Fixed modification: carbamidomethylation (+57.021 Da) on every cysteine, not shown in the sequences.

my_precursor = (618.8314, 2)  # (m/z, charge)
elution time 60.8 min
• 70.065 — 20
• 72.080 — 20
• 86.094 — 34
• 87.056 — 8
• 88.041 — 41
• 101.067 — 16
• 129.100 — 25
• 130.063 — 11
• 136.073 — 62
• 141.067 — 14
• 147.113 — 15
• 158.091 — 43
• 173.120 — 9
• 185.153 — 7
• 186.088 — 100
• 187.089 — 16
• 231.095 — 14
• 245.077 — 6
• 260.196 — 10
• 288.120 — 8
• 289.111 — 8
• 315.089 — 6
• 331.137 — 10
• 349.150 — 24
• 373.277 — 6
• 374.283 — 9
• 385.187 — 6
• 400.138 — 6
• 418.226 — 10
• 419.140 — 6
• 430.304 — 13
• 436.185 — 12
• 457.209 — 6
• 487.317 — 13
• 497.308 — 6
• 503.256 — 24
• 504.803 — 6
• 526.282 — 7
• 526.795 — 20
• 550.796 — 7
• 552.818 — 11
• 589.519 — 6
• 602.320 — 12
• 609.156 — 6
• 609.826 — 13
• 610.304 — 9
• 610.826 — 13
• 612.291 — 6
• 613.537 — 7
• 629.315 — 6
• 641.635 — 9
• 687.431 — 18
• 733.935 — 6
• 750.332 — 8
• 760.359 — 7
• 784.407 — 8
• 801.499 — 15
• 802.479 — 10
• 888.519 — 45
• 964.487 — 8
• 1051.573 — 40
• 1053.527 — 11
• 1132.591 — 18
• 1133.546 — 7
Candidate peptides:
  NAYSNSLGGLIK, probability 99%
PTMs: none
Calculated monoisotopic mass: 1235.6510 Da
Matched intensity: 50%
Backbone bonds with an ion: 9 of 11
Protein: Halocyanin (hcpH, I3R3R2)
Measured neutral mass: 1235.648 Da
Stretches of unproven order: N1-A2, S6-L7
Peak labels:
• 70.065 — 20 <unknown>
• 72.080 — 20 <unknown>
• 86.094 — 34 <imm. L/I>
• 87.056 — 8 <a1>
• 88.041 — 41 <unknown>
• 101.067 — 16 <unknown>
• 129.100 — 25 <unknown>
• 130.063 — 11 <unknown>
• 136.073 — 62 <imm. Y>
• 141.067 — 14 <unknown>
• 147.113 — 15 <y1>
• 158.091 — 43 <a2>
• 173.120 — 9 <unknown>
• 185.153 — 7 <unknown>
• 186.088 — 100 <b2>
• 187.089 — 16 <unknown>
• 231.095 — 14 <unknown>
• 245.077 — 6 <unknown>
• 260.196 — 10 <y2>
• 288.120 — 8 <unknown>
• 289.111 — 8 <unknown>
• 315.089 — 6 <unknown>
• 331.137 — 10 <b3-H2O>
• 349.150 — 24 <b3>
• 373.277 — 6 <y3>
• 374.283 — 9 <unknown>
• 385.187 — 6 <unknown>
• 400.138 — 6 <unknown>
• 418.226 — 10 <unknown>
• 419.140 — 6 <unknown>
• 430.304 — 13 <y4>
• 436.185 — 12 <b4>
• 457.209 — 6 <unknown>
• 487.317 — 13 <y5>
• 497.308 — 6 <unknown>
• 503.256 — 24 <unknown>
• 504.803 — 6 <unknown>
• 526.282 — 7 <unknown>
• 526.795 — 20 <unknown>
• 550.796 — 7 <unknown>
• 552.818 — 11 <unknown>
• 589.519 — 6 <unknown>
• 602.320 — 12 <unknown>
• 609.156 — 6 <unknown>
• 609.826 — 13 <prec-H2O++>
• 610.304 — 9 <unknown>
• 610.826 — 13 <unknown>
• 612.291 — 6 <unknown>
• 613.537 — 7 <unknown>
• 629.315 — 6 <unknown>
• 641.635 — 9 <unknown>
• 687.431 — 18 <y7>
• 733.935 — 6 <unknown>
• 750.332 — 8 <b7>
• 760.359 — 7 <unknown>
• 784.407 — 8 <unknown>
• 801.499 — 15 <y8>
• 802.479 — 10 <unknown>
• 888.519 — 45 <y9>
• 964.487 — 8 <unknown>
• 1051.573 — 40 <y10>
• 1053.527 — 11 <unknown>
• 1132.591 — 18 <unknown>
• 1133.546 — 7 <unknown>

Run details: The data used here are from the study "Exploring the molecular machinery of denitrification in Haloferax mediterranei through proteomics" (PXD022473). This sample is of Haloferax mediterranei ATCC 33500 origin. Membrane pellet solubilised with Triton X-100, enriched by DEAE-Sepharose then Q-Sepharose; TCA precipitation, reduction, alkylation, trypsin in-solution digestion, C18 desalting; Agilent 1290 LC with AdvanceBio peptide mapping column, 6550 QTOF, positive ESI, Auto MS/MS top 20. Recorded for this sample: strain: R-4 (ATCC 33500); material: membrane fraction (detergent micelles); genotype: wild type; treatment: anaerobic with 50 mM nitrate (denitrifying); time: 6 days anaerobic incubation; medium: 20% salt water with 0.5% yeast extract; extract: Triton X-100 solubilised membrane proteins; method: reversed-phase peptide LC, positive ESI QTOF, Auto MS/MS. The digestion used trypsin. Fragmented by CID.